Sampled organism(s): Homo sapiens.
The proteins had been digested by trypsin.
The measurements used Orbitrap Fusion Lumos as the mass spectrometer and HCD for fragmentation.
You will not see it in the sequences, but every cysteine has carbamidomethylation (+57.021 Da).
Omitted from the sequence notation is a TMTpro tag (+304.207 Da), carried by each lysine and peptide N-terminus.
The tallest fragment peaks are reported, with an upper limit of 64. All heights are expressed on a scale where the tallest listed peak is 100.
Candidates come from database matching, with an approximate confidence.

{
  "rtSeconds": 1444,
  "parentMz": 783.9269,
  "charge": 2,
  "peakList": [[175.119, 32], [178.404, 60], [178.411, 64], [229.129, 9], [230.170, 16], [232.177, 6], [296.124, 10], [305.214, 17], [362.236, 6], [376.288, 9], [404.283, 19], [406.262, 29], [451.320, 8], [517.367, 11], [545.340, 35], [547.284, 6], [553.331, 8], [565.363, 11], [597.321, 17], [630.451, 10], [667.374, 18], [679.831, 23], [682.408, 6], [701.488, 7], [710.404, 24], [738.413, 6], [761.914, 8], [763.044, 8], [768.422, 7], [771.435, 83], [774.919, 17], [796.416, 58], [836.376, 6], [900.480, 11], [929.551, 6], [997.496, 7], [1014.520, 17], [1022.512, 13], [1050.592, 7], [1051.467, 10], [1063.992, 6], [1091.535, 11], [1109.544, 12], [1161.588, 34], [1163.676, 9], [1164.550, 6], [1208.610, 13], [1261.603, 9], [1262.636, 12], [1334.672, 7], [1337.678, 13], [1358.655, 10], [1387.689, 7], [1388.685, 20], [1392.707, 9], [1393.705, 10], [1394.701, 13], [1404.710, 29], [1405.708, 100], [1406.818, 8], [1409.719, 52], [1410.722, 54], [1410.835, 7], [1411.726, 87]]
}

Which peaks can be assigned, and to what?
- y1 +R, 175.119
- y5, 545.340
- y7 +PE, 771.435
- y8 +E, 900.480
- y9 +N, 1014.520
- y10 +F, 1161.588
- b1 +T, 406.262
- b2 +F, 553.331
- b3 +N, 667.374
- b4 +E, 796.416
- b6 +PE, 1022.512
- b7 +S, 1109.544
- b8 +V, 1208.610
- y2-NH3, 229.129
- y9-NH3, 997.496
- b7-H2O, 1091.535
- a4, 768.422
- precursor-H2O++, 774.919
- int PESVIA, 597.321
- cleaved tag, 305.214

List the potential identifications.
TFNEPESVIAR
Confidence: 99%

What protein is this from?
Bromodomain and WD repeat-containing protein 1 (BRWD1, Q9NSI6), residues 1238 to 1248.